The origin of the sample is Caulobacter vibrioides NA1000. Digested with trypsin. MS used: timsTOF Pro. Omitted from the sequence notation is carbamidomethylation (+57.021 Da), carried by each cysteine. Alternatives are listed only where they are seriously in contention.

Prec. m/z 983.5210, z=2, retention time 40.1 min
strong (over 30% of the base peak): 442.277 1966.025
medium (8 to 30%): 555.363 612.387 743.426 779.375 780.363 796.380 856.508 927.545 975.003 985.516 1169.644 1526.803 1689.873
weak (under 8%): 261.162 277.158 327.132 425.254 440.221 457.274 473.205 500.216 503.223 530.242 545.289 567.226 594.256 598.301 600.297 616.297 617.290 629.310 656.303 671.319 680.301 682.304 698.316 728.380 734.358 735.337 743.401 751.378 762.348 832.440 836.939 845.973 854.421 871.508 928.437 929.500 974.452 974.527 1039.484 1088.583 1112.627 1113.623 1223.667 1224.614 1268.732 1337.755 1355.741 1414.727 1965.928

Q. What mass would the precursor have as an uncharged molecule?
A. 1965.027 Da, where the mass equals 2 times (m/z − 1.00728).

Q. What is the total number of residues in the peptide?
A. Residues: 19.

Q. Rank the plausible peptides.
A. LYYNGSVGGQAIMGIPAVR
Match confidence: 99%
Next best: none in contention

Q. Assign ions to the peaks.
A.
- prec+, 1966.025
- y4+, 442.277
- y12+, 1169.644
- y6+, 612.387
- prec-NH3++, 975.003
- y7+, 743.426
- y16+, 1526.803
- y9+, 927.545
- y17+, 1689.873
- y8+, 856.508
- y5+, 555.363
- b7-H2O+, 779.375
- b7-NH3+, 780.363
- b6-H2O+, 680.301
- y13+, 1268.732
- b6+, 698.316
- b3+, 440.221
- y14-H2O+, 1337.755
- y17-NH3++, 836.939
- b10+, 1039.484
- b2+, 277.158
- y11+ 13C, 1113.623
- y4-NH3+, 425.254
- b5-NH3+, 594.256
- y11+, 1112.627
- b8+, 854.421
- prec-H2O++, 974.527
- y14+, 1355.741

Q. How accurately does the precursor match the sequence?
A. Error +6.7 ppm vs. calculated m/z 983.5144.

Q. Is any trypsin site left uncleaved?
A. Missed cleavages: none.

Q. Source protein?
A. Molybdopterin-guanine dinucleotide biosynthesis protein A (CCNA_02098, A0A0H3C9I1), residues 179 to 197.